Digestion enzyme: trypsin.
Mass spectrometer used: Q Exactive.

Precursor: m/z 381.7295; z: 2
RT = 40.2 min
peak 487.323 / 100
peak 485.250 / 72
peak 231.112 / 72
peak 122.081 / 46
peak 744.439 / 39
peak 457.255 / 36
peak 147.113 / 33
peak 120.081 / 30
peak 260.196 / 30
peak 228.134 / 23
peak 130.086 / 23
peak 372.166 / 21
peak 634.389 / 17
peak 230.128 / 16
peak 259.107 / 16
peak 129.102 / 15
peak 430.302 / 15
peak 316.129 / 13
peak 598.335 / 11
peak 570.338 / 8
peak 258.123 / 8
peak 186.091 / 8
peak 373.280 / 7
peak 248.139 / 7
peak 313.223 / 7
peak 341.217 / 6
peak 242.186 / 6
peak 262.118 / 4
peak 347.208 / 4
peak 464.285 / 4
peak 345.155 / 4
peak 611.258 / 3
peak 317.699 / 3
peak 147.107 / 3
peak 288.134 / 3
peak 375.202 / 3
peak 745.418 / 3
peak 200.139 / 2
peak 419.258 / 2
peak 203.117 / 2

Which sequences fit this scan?
QFGGLIK
Posterior probability: 99%

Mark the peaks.
F immonium at 120.081; y1-H2O at 129.102; y1-NH3 at 130.086; y1 at 147.113; GGL internal at 228.134; y2-H2O at 242.186; a2 at 248.139; b2-H2O at 258.123; b2-NH3 at 259.107; y2 at 260.196; FGG internal at 262.118; b3-NH3 at 316.129; y6^2 at 317.699; GGLI internal at 341.217; b4-H2O at 372.166; y3 at 373.280; FGGL internal at 375.202; y4 at 430.302; b5-H2O at 485.250; y5 at 487.323; b6-H2O at 598.335; y6 at 634.389

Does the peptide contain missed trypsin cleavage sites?
There are none.

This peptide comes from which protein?
Na(+)/H(+) antiporter subunit D1 (mnhD1, P60686), residues 362 to 368 (not unique: other genes encoding it, 8).